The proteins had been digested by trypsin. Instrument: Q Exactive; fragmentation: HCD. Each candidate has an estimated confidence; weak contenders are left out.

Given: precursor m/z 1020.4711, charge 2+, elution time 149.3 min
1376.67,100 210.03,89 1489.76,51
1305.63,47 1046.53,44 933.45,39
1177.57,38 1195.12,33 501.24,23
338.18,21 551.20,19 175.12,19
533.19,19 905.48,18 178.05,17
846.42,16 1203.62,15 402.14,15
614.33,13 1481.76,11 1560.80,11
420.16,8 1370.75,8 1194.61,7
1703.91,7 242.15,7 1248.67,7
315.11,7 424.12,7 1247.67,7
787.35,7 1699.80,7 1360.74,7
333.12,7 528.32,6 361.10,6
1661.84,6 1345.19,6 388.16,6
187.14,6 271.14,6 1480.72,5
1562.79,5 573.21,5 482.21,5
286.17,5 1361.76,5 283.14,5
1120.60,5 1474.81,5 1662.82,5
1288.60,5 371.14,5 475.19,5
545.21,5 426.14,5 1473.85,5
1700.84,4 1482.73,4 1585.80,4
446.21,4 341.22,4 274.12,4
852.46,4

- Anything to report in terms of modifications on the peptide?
  Yes, it carries carbamidomethylation on C3.

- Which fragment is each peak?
  175.12 y1 +R, 338.18 y2 +Y, 501.24 y3 +Y, 614.33 y4 +L, 846.42 y6 +TM, 933.45 y7 +S, 1046.53 y8 +L, 1177.57 y9 +M, 1305.63 y10 +Q, 1376.67 y11 +A, 1489.76 y12 +I, 1560.80 y13 +A, 1661.84 y14 +T, 551.20 b5, 1288.60 y10-NH3, 361.10 b3-H2O, 533.19 b5-H2O, 286.17 TAI internal, 315.11 C[+57.0215]TA-H2O internal, 333.12 C[+57.0215]TA internal, 420.16 SC[+57.0215]TA internal, 446.21 C[+57.0215]TAI internal

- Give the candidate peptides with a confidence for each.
    MSC[+57.0215]TAIAQMLSTMLYYR - 99%

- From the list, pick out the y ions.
  y1, y2, y3, y4, y6, y7, y8, y9, y10, y11, y12, y13 and y14.

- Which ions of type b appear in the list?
  b5.

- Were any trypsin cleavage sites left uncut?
  There are none.